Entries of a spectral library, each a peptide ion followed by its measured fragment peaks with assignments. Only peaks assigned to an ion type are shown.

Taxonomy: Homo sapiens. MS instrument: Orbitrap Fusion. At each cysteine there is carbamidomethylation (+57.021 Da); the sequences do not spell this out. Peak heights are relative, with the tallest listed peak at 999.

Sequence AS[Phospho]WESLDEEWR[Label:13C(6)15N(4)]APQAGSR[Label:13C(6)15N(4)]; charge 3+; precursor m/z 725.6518
159.091	81	imm W
185.127	46	y1
245.076	23	DE internal
327.143	99	b3-H3PO4
374.121	19	DEE internal
400.217	34	y4
431.742	49	y8^2
456.187	72	b4-H3PO4
524.781	232	y9^2
543.218	20	b5-H3PO4
589.302	116	y10^2
625.328	94	y6
644.817	37	y11-H2O^2
653.822	332	y11^2
692.992	37	precursor-H3PO4^3
696.365	82	y7
711.336	418	y12^2
767.877	296	y13^2
802.388	58	y14-H2O^2
811.393	999	y14^2
845.441	26	y8-NH3
866.909	218	y15-H2O^2
875.914	632	y15^2
968.951	74	y16^2
1003.461	27	y17-H3PO4^2
Posterior probability: 98%